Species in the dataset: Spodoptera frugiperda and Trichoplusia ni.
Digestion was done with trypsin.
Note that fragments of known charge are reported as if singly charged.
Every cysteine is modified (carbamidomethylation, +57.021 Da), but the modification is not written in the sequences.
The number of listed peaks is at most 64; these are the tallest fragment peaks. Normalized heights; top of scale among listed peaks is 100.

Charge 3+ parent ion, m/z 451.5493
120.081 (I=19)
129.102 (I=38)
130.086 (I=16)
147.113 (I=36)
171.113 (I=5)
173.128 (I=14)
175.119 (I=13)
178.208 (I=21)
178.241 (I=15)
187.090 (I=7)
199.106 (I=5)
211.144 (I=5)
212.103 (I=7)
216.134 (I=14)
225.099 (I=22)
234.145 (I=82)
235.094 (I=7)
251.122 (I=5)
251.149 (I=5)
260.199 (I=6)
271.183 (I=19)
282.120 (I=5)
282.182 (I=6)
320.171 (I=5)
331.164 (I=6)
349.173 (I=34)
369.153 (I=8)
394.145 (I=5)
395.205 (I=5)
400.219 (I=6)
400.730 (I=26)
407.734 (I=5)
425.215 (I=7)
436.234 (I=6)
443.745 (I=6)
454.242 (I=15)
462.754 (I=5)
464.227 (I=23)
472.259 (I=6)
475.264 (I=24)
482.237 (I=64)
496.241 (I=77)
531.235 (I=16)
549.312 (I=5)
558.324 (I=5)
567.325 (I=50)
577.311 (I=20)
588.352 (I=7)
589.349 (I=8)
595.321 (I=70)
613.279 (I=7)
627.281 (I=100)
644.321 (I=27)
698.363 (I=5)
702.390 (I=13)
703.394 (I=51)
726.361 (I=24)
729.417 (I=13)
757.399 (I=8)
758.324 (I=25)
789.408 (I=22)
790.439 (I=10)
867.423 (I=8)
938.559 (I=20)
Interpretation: ISHSGIMMFDSK, probability 99%
PTMs: none; Chemical formula: C58H93N15O18S2; Theoretical neutral mass: 1351.6264 Da; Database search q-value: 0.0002; Observed mass: 1351.626 Da; Order not shown by the fragments: I1-S4
Peak identities: 120.081: immonium F | 129.102: y1-H2O | 130.086: y1-NH3 | 147.113: y1 | 171.113: internal GI | 173.128: a2 | 216.134: y2-H2O | 225.099: internal SH | 234.145: y2 | 282.120: internal HSG | 320.171: b3-H2O | 331.164: y3-H2O | 349.173: y3 | 369.153: internal SHSG | 394.145: internal MFD | 395.205: internal HSGI | 425.215: b4 | 454.242: a5 | 464.227: b5-H2O | 482.237: b5 | 496.241: y4 | 567.325: a6 | 577.311: b6-H2O | 595.321: b6 | 627.281: y5 | 698.363: a7 | 726.361: b7 | 758.324: y6